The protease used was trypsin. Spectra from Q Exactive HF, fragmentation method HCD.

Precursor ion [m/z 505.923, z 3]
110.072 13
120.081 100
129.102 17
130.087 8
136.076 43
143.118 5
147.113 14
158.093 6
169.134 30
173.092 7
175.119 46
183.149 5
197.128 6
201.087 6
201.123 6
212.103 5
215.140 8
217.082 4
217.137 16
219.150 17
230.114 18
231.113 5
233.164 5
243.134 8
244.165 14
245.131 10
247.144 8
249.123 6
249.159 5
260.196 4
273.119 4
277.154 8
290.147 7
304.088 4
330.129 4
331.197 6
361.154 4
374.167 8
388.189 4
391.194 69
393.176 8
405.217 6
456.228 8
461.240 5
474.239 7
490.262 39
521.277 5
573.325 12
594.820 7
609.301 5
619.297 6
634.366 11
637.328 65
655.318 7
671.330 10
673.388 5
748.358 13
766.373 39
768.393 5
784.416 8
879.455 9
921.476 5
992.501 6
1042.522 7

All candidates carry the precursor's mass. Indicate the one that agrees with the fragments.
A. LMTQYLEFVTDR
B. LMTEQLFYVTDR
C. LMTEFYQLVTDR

A fits best.

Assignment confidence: 99%
Ions assigned:
175.119 → y1+
290.147 → y2+
391.194 → y3+
490.262 → y4+
637.328 → y5+
766.373 → y6+
879.455 → y7+
1042.522 → y8+
245.131 → b2+
474.239 → b4+
158.093 → y1-NH3+
273.119 → y2-NH3+
374.167 → y3-NH3+
748.358 → y6-H2O+
456.228 → b4-H2O+
619.297 → b5-H2O+
217.137 → a2+
201.123 → VT internal
212.103 → TQ-H2O internal
215.140 → LE-CO internal
217.082 → TD internal
219.150 → FV-CO internal
230.114 → TQ internal
243.134 → LE internal
247.144 → FV internal
249.159 → YL-CO internal
277.154 → YL internal
361.154 → MTQ internal
393.176 → TQY internal
405.217 → QYL internal
120.081 → F immonium
136.076 → Y immonium